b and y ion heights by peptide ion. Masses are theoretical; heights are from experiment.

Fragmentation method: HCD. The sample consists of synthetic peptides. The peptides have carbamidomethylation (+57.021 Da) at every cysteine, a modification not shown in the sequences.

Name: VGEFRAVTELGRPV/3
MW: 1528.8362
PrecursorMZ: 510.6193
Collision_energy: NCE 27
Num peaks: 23
157.097 110 b2
215.139 40 y2
271.176 40 y5^2
286.140 30 b3
330.677 30 b6^2
380.211 30 b7^2
386.222 30 y7^2
428.262 330 y4
430.735 30 b8^2
495.256 40 b9^2
541.346 230 y5
549.325 30 y10^2
622.859 180 y11^2
658.359 10 b12^2
660.346 70 b6
670.388 120 y6
687.380 280 y12^2
706.886 80 b13^2
715.891 999 y13^2
759.415 80 b7
771.436 110 y7
860.462 20 b8
989.505 60 b9

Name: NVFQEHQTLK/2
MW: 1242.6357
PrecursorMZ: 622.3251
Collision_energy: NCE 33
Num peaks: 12
147.113 250 y1
214.119 599 b2
260.197 80 y2
361.187 190 b3
361.245 100 y3
489.303 170 y4
515.769 420 y8^2
565.304 110 y9^2
626.362 260 y5
755.405 340 y6
883.463 390 y7
1030.532 999 y8

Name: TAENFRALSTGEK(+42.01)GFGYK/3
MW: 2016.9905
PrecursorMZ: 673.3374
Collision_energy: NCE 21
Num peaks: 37
147.113 40 y1
173.092 230 b2
302.135 40 b3
367.198 40 y3
371.200 20 y6^2
395.696 30 b7^2
416.178 10 b4
435.721 20 y7^2
452.238 100 b8^2
464.232 80 y8^2
495.754 50 b9^2
514.266 20 y4
514.756 110 y9^2
546.278 20 b10^2
558.272 80 y10^2
571.287 120 y5
574.788 20 b11^2
639.310 50 b12^2
719.347 10 b6
724.362 60 b13^2
728.383 50 y13^2
741.393 70 y6
752.873 30 b14^2
790.384 50 b7
801.917 80 y14^2
826.407 30 b15^2
858.939 280 y15^2
870.436 60 y7
903.468 90 b8
923.460 999 y16^2
927.457 170 y8
936.450 50 b17^2
958.979 110 y17^2
990.500 60 b9
1028.505 70 y9
1091.548 40 b10
1115.537 140 y10

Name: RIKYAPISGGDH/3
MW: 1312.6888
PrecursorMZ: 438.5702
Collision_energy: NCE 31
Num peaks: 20
156.077 659 y1
236.593 10 y5^2
271.104 70 y2
281.179 20 b4^2
293.135 10 y6^2
316.698 200 b5^2
328.125 70 y3
341.661 300 y7^2
365.224 350 b6^2
377.180 20 y8^2
385.147 200 y4
398.287 10 b3
421.766 120 b7^2
472.179 999 y5
561.351 210 b4
579.817 80 b11^2
585.263 220 y6
632.388 360 b5
682.315 130 y7
753.353 20 y8